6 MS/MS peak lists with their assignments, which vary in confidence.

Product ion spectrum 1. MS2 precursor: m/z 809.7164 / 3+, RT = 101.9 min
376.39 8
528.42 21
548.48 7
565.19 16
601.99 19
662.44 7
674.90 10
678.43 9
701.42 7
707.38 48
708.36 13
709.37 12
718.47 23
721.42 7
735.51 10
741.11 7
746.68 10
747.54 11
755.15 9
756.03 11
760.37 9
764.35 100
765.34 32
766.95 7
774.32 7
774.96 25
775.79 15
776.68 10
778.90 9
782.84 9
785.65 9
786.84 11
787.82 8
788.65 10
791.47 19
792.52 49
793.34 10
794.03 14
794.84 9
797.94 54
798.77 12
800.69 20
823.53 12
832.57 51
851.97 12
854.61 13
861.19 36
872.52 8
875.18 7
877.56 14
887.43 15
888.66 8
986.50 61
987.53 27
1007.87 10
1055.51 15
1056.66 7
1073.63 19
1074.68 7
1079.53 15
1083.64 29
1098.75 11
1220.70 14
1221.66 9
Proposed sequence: (+229.16)-SEYDYVSFQSDIGPYQSGR (0.99)
Mods: a TMT 6/10/11-plex tag on the N-terminus; Chemical formula: C105[13C]4H156N25[15N]O37; Order taken from the database: S1-Y5, P14-S17, G18-R19
Ion assignments:
707.38  y6
764.35  y7
877.56  y8
1079.53  y10
721.42  y13(2+)
887.43  b5
986.50  b6
1073.63  b7
1220.70  b8
674.90  b9(2+)
718.47  b10(2+)
832.57  b12(2+)
861.19  b13(2+)
1098.75  b17(2+)
766.95  b11-H2O(2+)
823.53  b12-H2O(2+)
708.36  y6+i
765.34  y7+i
987.53  b6+i
1074.68  b7+i
1221.66  b8+i

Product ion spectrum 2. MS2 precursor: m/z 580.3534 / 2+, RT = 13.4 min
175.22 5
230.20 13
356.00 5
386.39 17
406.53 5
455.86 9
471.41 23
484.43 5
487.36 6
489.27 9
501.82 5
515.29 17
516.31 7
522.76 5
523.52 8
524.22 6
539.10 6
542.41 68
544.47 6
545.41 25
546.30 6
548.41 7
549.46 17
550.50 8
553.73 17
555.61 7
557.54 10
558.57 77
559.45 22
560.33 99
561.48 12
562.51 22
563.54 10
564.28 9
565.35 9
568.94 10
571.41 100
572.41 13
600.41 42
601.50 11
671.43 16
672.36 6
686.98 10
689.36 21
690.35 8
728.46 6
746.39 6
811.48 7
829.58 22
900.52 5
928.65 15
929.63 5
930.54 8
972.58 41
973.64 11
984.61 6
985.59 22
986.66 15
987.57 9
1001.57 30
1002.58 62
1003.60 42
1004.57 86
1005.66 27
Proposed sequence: LK(+229.16)EAGTVGR (0.99)
Mods: a TMT 6/10/11-plex tag on K2; Chemical formula: C47[13C]4H91N14[15N]O15; Order taken from the database: L1-K2
Ion assignments:
175.22  y1
489.27  y5
560.33  y6
689.36  y7
471.41  b2
600.41  b3
671.43  b4
728.46  b5
829.58  b6
928.65  b7
985.59  b8
811.48  b6-H2O
900.52  a7
571.41  parent-H2O(2+)
561.48  y6+i
601.50  b3+i
690.35  y7+i
929.63  b7+i
986.66  b8+i

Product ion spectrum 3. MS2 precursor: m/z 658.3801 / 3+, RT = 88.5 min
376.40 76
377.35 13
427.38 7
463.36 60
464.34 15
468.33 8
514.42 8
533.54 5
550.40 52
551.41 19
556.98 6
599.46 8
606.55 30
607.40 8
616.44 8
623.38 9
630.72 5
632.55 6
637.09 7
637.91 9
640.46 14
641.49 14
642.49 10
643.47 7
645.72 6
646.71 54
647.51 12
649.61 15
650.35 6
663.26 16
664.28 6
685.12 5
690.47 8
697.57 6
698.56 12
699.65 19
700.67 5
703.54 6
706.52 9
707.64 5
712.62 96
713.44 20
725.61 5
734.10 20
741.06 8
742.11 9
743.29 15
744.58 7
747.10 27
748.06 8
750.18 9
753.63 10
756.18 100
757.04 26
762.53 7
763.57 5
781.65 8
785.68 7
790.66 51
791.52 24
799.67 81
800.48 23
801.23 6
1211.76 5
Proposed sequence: VYHAGEVLSGVVVISSK(+229.16) (0.80)
Ion assignments:
376.40  y1
463.36  y2
550.40  y3
663.26  y4
762.53  y5
556.98  b11(2+)
1211.76  b12
606.55  b12(2+)
712.62  b14(2+)
756.18  b15(2+)
799.67  b16(2+)
744.58  y5-H2O
703.54  b14-H2O(2+)
747.10  b15-H2O(2+)
790.66  b16-H2O(2+)
377.35  y1+i
464.34  y2+i
551.41  y3+i
664.28  y4+i

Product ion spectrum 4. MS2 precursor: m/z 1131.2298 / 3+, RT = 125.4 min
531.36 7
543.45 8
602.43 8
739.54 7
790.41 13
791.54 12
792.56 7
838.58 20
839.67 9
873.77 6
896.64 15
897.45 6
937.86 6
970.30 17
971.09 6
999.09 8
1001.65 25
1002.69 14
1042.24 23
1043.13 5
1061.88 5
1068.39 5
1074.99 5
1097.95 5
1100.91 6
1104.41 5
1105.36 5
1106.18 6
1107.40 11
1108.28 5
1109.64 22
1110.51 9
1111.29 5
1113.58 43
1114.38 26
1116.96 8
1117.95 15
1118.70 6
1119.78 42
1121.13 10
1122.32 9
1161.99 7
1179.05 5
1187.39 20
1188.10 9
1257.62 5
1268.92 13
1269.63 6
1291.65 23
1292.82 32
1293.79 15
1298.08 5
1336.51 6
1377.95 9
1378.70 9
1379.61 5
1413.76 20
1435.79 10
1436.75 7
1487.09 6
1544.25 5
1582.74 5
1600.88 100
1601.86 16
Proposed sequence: (+229.16)-LTVPVVYPDGTEQYFGSPSDM(+15.99)ASTAENIR picked at isotope +2 (0.75); or (+229.16)-LTVPVVYP(+15.99)DGTEQYFGSPSDMASTAENIR picked at isotope +2 (0.05)
These differ only in where the modification sits.
Ion assignments for the leading candidate:
531.36  y4
602.43  y5
790.41  y7
543.45  b3
739.54  b5
838.58  b6
1001.65  b7
896.64  b14(2+)
970.30  b15(2+)
1042.24  b17(2+)
1291.65  b22-H2O(2+)
1600.88  a13
839.67  b6+i
1002.69  b7+i

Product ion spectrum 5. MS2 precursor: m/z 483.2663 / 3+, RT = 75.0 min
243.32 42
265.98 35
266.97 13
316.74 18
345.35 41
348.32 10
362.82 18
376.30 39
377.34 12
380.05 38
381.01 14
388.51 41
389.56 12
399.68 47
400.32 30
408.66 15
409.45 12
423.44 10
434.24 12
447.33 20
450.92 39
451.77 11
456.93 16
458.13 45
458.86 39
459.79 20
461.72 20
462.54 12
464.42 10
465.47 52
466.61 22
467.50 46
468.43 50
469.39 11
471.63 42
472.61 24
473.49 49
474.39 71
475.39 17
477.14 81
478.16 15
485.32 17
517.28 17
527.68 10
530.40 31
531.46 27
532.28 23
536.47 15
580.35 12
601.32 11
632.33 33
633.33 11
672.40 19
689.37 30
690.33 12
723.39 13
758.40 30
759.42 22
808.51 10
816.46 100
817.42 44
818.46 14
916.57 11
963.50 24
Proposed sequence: (+229.16)-SRGQTSAAN(+0.98)GLR (0.40)
Ion assignments:
345.35  y3
689.37  y7
473.49  b2
530.40  b3
265.98  b3(2+)
690.33  y7+i

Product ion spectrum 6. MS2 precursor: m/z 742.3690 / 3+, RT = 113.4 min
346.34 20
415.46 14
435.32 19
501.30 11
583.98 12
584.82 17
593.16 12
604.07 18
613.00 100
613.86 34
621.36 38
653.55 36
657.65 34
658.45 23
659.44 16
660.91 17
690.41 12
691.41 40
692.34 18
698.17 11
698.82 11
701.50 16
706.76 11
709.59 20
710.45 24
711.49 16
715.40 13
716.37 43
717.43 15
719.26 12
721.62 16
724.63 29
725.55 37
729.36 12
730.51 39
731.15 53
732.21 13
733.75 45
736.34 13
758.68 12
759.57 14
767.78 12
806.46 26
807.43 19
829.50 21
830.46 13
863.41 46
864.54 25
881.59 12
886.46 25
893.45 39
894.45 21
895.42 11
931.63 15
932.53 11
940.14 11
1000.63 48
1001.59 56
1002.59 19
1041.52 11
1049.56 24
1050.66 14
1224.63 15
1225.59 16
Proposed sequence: (+229.16)-GQMLGLGN(+0.98)PSFSDPFTGGGR (0.90)
Mods: a TMT 6/10/11-plex tag on the N-terminus and deamidation on N8; Chemical formula: C94[13C]4H150N25[15N]O31S; Order taken from the database: G1-G5, P9-F11, P14-R20
Ion assignments:
691.41  y7
806.46  y8
893.45  y9
1224.63  y12
613.00  y12(2+)
698.82  y14(2+)
716.37  b5
829.50  b6
886.46  b7
1001.59  b8
710.45  b12(2+)
701.50  b12-H2O(2+)
931.63  b16-H2O(2+)
346.34  y4 or y7(2+)
692.34  y7+i
717.43  b5+i
830.46  b6+i
894.45  y9+i
1002.59  b8+i

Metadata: Species: Homo sapiens. Experimental condition: material: GFP-trap pulldown from cultured cells; treatment: GFP-trap pull-down; method: TMT 10plex, high-pH fractionated, SPS-MS3, Proteome Discoverer result file. Protein cleavage by trypsin. Fragmentation type: CID. Low-resolution MS/MS; allow 0.5 m/z on fragment masses.